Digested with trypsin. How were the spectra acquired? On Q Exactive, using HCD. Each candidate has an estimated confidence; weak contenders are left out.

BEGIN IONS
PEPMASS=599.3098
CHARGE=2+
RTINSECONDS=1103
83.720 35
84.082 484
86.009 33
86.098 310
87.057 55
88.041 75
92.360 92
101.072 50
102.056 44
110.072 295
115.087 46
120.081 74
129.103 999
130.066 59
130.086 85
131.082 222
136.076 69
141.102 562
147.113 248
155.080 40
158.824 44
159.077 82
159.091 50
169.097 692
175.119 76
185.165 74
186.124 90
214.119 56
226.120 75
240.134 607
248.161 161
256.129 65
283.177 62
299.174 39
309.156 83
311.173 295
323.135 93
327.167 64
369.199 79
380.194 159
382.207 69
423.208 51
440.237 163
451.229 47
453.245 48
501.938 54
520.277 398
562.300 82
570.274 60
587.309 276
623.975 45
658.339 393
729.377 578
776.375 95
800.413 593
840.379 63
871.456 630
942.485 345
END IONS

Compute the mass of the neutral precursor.
1196.605 Da, obtained as 2 × (m/z − 1.00728).

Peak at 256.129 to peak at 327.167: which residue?
The peaks are 71.038 apart, matching alanine (A) with residue mass 71.037.

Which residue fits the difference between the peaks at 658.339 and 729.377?
gap=71.038; residue=alanine (A); residue mass=71.037

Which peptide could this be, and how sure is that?
SAPAAAAAFAHGR
ID confidence: 99%

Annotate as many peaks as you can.
110.07 is H immonium; 120.08 is F immonium; 131.08 is a2; 141.10 is internal AP-CO; 159.08 is b2; 169.10 is internal AP; 175.12 is y1; 214.12 is internal AAA; 240.13 is internal APA; 256.13 is b3; 299.17 is a4; 309.16 is b4-H2O; 311.17 is internal APAA; 327.17 is b4; 369.20 is y3; 380.19 is b5-H2O; 382.21 is internal PAAAA; 423.21 is y4-NH3; 440.24 is y4; 451.23 is b6-H2O; 453.25 is internal PAAAAA; 520.28 is y11 2+; 570.27 is y5-NH3; 587.31 is y5; 658.34 is y6; 729.38 is y7; 800.41 is y8; 871.46 is y9; 942.49 is y10